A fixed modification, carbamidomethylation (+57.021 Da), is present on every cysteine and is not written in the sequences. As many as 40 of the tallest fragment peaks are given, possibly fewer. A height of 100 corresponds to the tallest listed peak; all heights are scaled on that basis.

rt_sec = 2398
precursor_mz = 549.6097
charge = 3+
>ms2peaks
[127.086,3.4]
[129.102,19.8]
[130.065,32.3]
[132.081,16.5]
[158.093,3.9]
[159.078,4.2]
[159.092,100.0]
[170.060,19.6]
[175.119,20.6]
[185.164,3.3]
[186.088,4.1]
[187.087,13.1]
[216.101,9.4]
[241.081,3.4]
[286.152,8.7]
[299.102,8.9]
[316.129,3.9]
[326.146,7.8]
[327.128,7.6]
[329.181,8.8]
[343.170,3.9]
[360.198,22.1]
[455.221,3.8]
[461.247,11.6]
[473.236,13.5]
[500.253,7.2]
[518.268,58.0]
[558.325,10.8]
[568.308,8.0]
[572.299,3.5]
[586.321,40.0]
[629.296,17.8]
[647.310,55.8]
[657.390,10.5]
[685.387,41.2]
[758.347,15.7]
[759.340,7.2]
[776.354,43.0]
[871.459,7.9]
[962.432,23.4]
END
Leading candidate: KEGSAIVWEEGTGQR
Certainty: 99%
Mods: none
Calculated monoisotopic mass: 1645.8060 Da
Precursor mass error: +0.8 ppm
Cleavages seen: 9 of 14
Order not shown by the fragments: K1-A5, G13-Q14
Ion assignments: 158.093 y1-NH3; 159.078 int SA; 159.092 imm W; 175.119 y1; 186.088 int GQ; 286.152 y2-NH3; 316.129 int WE; 329.181 int GSAI; 343.170 y3-NH3; 360.198 y3; 455.221 b5-H2O; 461.247 y4; 473.236 b5; 500.253 y5-H2O; 518.268 y5; 558.325 a6; 568.308 b6-H2O; 586.321 b6; 629.296 y6-H2O; 647.310 y6; 657.390 a7; 685.387 b7; 758.347 y7-H2O; 776.354 y7; 871.459 b8; 962.432 y8

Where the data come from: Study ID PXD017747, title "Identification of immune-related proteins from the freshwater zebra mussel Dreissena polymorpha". Source organism: Dreissena polymorpha. Protease used: trypsin. These spectra were measured on Q Exactive HF.